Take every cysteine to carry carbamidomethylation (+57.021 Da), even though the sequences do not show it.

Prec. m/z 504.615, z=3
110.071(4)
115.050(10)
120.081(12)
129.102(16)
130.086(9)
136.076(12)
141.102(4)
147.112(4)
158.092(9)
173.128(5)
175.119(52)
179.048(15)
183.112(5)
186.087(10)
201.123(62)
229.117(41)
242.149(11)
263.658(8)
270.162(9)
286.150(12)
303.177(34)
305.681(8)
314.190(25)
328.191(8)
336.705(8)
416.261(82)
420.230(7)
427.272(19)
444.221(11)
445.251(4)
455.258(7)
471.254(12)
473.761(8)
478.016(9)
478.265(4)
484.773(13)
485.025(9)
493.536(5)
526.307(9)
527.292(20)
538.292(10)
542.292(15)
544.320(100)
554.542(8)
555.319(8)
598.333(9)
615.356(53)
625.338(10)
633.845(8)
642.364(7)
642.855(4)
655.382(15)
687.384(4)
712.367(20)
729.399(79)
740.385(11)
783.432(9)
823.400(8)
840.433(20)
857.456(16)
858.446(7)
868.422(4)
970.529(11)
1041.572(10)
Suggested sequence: VEK[GG]ALQNAQLQR (99%)
PTMs: a diglycine remnant of ubiquitin on K3; Calculated monoisotopic mass: 1510.8216 Da; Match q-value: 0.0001
Annotation: 175.119 y1 +R, 303.177 y2 +Q, 416.261 y3 +L, 544.320 y4 +Q, 615.356 y5 +A, 729.399 y6 +N, 857.456 y7 +Q, 1041.572 y9 +AL, 642.364 y10++ +K[GG], 229.117 b2 +VE, 471.254 b3 +K[GG], 542.292 b4 +A, 655.382 b5 +L, 328.191 b5++, 783.432 b6 +Q, 158.092 y1-NH3, 286.150 y2-NH3, 526.307 y4-H2O, 527.292 y4-NH3, 598.333 y5-NH3, 712.367 y6-NH3, 840.433 y7-NH3, 633.845 y10-NH3++, 201.123 a2, 186.087 NA internal, 242.149 LQ internal

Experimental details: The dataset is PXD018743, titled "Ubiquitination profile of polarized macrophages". The sample analysed here came from Mus musculus. Sample details: material: macrophages; treatment: lipopolysaccharide; extract: K-ε-GG ubiquitin remnant peptide enrichment. Proteolytic enzyme: trypsin. Setup: Q Exactive, HCD.